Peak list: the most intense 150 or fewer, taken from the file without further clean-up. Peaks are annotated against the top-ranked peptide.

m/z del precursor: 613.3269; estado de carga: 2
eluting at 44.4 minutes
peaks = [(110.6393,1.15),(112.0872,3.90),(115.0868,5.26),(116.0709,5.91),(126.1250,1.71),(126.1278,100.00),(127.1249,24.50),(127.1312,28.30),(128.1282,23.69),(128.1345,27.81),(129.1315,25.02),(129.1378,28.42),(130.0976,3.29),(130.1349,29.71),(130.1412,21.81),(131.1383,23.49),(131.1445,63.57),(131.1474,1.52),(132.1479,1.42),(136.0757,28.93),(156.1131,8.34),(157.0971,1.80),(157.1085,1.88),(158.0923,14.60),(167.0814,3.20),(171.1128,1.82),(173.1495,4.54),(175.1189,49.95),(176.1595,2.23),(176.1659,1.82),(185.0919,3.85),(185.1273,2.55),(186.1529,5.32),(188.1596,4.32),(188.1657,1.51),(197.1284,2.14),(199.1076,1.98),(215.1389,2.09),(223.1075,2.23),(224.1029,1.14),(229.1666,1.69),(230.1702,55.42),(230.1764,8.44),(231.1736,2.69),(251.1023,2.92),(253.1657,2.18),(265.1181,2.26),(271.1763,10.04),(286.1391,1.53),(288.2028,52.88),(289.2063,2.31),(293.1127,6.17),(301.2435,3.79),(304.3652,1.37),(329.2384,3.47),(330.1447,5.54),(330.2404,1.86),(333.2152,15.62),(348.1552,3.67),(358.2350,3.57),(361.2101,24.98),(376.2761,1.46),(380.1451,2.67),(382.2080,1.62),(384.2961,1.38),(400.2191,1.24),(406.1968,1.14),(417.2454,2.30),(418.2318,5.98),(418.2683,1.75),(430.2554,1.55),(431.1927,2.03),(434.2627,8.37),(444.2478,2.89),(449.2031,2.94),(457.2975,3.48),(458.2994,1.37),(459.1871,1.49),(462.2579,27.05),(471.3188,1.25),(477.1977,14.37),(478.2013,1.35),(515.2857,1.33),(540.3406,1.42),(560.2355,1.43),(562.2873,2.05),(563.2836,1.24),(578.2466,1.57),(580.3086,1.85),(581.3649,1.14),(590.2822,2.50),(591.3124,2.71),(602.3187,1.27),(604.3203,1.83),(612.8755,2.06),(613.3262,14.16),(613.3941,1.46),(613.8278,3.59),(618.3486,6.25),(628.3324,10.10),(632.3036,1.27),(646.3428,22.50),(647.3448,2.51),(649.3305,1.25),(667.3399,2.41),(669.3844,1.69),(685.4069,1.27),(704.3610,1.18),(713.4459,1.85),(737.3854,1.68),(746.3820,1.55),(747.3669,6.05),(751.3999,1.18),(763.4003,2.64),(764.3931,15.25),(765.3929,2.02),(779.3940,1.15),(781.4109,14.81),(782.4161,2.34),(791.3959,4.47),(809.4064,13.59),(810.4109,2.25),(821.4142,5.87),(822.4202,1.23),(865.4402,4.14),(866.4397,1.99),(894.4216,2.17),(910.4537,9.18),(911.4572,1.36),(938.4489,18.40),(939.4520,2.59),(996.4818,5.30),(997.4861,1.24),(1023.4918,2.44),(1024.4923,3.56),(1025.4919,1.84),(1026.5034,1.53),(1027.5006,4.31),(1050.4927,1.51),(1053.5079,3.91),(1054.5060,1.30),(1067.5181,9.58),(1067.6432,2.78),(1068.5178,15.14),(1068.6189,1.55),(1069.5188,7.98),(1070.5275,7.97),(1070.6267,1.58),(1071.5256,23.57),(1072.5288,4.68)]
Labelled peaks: imm R-NH3 at 112.0872; reporter ion at 126.1250; reporter ion at 126.1278; reporter ion at 127.1249; reporter ion at 127.1312; reporter ion at 128.1282; reporter ion at 128.1345; reporter ion at 129.1315; reporter ion at 129.1378; reporter ion at 130.1349; reporter ion at 130.1412; reporter ion at 131.1383; reporter ion at 131.1445; reporter ion at 131.1474; reporter ion iso1 at 132.1479; imm Y at 136.0757; int. PS-CO at 157.0971; y1-H2O at 157.1085; y1-NH3 at 158.0923; int. PS-H2O at 167.0814; int. TP-CO at 171.1128; y1 at 175.1189; int. PS at 185.0919; int. TP at 199.1076; int. SY-CO at 223.1075; tag ion at 230.1702; tag ion iso1 at 231.1736; int. SY at 251.1023; int. YE-CO at 265.1181; y2-NH3 at 271.1763; int. TPS at 286.1391; y2 at 288.2028; y2 iso1 at 289.2063; int. YE at 293.1127; int. PSY-H2O at 330.1447; a1 at 333.2152; int. PSY at 348.1552; b1 at 361.2101; int. SYE at 380.1451; y3-NH3 at 400.2191; int. YEI at 406.1968; y3 at 417.2454; a2 at 434.2627; b2-H2O at 444.2478; int. TPSY at 449.2031; b2 at 462.2579; int. PSYE at 477.1977; int. PSYE iso1 at 478.2013; y4-NH3 at 563.2836; y4 at 580.3086; int. PSYEI at 590.2822; prec-H2O 2+ at 604.3203; prec 2+ at 613.3262; prec 2+ iso1 at 613.8278; a4 at 618.3486; b4-H2O at 628.3324; b4 at 646.3428; b4 iso1 at 647.3448; y5-H2O at 649.3305; y5 at 667.3399; y6-H2O at 746.3820; y6-NH3 at 747.3669; y6 at 764.3931; y6 iso1 at 765.3929; a5 at 781.4109; a5 iso1 at 782.4161; b5-H2O at 791.3959; b5 at 809.4064; b5 iso1 at 810.4109; y7 at 865.4402; y7 iso1 at 866.4397; a6 at 910.4537; a6 iso1 at 911.4572; b6 at 938.4489; b6 iso1 at 939.4520
Suggested sequence: (tmt)-MTPSYEIR
Confidence: 99%
Modifications: a TMT 6/10/11-plex tag on the N-terminus
Theoretical neutral mass: 1224.6375 Da
Mass error: +1.4 ppm
Matched intensity: 79%
Bonds covered: 7 of 7
Protein: ATP-dependent RNA helicase A (DHX9, Q08211)
Location: 17-24
Organism: Homo sapiens
Precursor neutral mass: 1224.639 Da
Residues the ladder does not order: none

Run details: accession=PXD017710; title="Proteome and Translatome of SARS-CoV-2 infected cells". The specimen is from Homo sapiens. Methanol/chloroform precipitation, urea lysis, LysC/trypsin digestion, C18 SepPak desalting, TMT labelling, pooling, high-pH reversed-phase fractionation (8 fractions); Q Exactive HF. Recorded for this sample: run type: fraction series; material: cells; fraction: 3. Enzymatic digestion was performed using trypsin. The fragmentation method was HCD, and the measurements were made on Q Exactive HF.